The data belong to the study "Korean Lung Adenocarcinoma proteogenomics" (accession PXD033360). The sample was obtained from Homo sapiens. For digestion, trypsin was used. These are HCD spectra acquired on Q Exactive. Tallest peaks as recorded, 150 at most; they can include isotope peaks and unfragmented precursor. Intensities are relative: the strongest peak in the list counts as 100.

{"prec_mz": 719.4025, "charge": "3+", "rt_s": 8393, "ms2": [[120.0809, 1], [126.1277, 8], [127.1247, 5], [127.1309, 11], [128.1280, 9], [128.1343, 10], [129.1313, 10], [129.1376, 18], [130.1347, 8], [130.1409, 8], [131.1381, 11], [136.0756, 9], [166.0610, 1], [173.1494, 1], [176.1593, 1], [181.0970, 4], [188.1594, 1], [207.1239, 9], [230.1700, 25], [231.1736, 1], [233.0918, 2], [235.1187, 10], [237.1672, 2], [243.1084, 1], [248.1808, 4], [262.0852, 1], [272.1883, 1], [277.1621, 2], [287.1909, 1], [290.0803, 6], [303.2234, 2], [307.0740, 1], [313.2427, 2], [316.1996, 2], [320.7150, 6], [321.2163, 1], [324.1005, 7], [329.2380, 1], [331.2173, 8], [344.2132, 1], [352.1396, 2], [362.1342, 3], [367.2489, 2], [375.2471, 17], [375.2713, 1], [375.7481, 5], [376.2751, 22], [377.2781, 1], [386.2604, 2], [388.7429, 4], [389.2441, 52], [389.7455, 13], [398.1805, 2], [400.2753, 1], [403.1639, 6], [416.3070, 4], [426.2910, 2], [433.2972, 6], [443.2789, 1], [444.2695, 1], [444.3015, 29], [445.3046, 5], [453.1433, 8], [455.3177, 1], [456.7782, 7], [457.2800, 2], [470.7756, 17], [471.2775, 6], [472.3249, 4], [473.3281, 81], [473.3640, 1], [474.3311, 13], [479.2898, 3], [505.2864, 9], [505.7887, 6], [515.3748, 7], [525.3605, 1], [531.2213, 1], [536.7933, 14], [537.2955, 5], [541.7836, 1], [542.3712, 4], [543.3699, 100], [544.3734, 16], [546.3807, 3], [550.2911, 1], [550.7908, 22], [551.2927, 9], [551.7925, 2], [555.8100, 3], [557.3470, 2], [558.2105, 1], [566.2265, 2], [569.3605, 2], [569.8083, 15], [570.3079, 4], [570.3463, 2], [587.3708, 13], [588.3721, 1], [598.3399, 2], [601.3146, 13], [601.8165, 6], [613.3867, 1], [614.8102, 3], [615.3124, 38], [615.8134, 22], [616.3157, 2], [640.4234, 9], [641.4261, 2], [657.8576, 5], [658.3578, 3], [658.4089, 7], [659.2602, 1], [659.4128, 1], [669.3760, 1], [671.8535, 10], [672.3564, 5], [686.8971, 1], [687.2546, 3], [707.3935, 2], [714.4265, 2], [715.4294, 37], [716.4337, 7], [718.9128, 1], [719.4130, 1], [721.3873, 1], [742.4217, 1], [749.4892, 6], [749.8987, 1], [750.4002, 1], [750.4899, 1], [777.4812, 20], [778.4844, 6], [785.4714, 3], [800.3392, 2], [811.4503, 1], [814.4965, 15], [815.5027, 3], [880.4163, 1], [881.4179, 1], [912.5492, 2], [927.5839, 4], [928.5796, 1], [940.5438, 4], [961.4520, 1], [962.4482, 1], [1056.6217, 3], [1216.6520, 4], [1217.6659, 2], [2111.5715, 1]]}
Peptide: [TMT6plex]-TLVPHYC[Carbamidomethyl]ELVGANPK[TMT6plex]
Match confidence: near certain, 99%
Monoisotopic mass: 2155.1865 Da; Explained intensity: 80%; Cleavages seen: 14 of 14; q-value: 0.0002; Source protein: N-terminal kinase-like protein (SCYL1, Q96KG9); Location: 235-249
Assignments:
m/z 126.1277: reporter
m/z 127.1247: reporter
m/z 127.1309: reporter
m/z 128.1280: reporter
m/z 128.1343: reporter
m/z 129.1313: reporter
m/z 129.1376: reporter
m/z 130.1347: reporter
m/z 130.1409: reporter
m/z 131.1381: reporter
m/z 136.0756: imm(Y)
m/z 207.1239: PH-CO internal
m/z 230.1700: tag ion
m/z 231.1736: tag ion M+1
m/z 235.1187: PH internal
m/z 237.1672: y2^2
m/z 243.1084: GAN internal
m/z 262.0852: C[Carbamidomethyl]E-CO internal
m/z 290.0803: C[Carbamidomethyl]E internal
m/z 303.2234: a1
m/z 324.1005: YC[Carbamidomethyl] internal
m/z 331.2173: b1
m/z 376.2751: y1
m/z 377.2781: y1 M+1
m/z 389.2441: b5^2
m/z 389.7455: b5^2 M+1
m/z 398.1805: PHY internal
m/z 403.1639: C[Carbamidomethyl]EL internal
m/z 416.3070: a2
m/z 426.2910: b2-H2O
m/z 444.3015: b2
m/z 445.3046: b2 M+1
m/z 453.1433: YC[Carbamidomethyl]E internal
m/z 455.3177: y2-H2O
m/z 470.7756: b6^2
m/z 471.2775: b6^2 M+1
m/z 473.3281: y2
m/z 474.3311: y2 M+1
m/z 515.3748: a3
m/z 525.3605: b3-H2O
m/z 541.7836: b7-H2O^2
m/z 543.3699: b3
m/z 544.3734: b3 M+1
m/z 550.7908: b7^2
m/z 551.2927: b7^2 M+1
m/z 551.7925: b7^2 M+2
m/z 558.2105: PHYC[Carbamidomethyl] internal
m/z 566.2265: YC[Carbamidomethyl]EL internal
m/z 569.3605: y3-H2O
m/z 570.3463: y3-NH3
m/z 587.3708: y3
m/z 588.3721: y3 M+1
m/z 615.3124: b8^2
m/z 615.8134: b8^2 M+1
m/z 616.3157: b8^2 M+2
m/z 640.4234: b4
m/z 641.4261: b4 M+1
m/z 658.4089: y4
m/z 659.4128: y4 M+1
m/z 671.8535: b9^2
m/z 672.3564: b9^2 M+1
m/z 687.2546: PHYC[Carbamidomethyl]E internal
m/z 715.4294: y5
m/z 716.4337: y5 M+1
m/z 721.3873: b10^2
m/z 749.4892: a5
m/z 749.8987: b11^2
m/z 750.4002: b11^2 M+1
m/z 750.4899: a5 M+1
m/z 777.4812: b5
m/z 778.4844: b5 M+1
m/z 800.3392: PHYC[Carbamidomethyl]EL internal
m/z 814.4965: y6
m/z 815.5027: y6 M+1
m/z 912.5492: a6
m/z 927.5839: y7
m/z 928.5796: y7 M+1
m/z 940.5438: b6
m/z 1056.6217: y8
m/z 1216.6520: y9
m/z 1217.6659: y9 M+1